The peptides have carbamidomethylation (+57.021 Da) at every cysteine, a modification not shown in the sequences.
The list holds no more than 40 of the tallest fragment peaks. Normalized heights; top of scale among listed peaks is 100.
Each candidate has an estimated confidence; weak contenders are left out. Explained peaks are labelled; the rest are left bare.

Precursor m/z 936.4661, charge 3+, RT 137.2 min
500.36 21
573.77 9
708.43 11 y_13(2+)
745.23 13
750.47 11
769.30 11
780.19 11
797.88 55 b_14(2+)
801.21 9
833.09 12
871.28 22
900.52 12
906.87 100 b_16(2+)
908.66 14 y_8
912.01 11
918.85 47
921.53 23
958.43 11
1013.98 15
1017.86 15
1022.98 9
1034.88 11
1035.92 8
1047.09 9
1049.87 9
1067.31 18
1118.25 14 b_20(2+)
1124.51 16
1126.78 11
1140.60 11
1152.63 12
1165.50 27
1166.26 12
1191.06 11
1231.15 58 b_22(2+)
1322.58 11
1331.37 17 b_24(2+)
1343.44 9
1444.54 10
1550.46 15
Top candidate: VDLTQVMDDEVFMAFASYATIILSK (tentative)
Observed mass: 2806.376 Da

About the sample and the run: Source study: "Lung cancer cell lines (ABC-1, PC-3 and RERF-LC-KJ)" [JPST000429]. Biological source: Homo sapiens. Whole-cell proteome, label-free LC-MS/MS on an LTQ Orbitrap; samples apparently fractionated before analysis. The sample: strain: PC-3; material: cells; health: lung adenocarcinoma. Protein cleavage by trypsin. Spectra were recorded on LTQ Orbitrap using CID fragmentation. Low-resolution MS/MS; allow 0.5 m/z on fragment masses.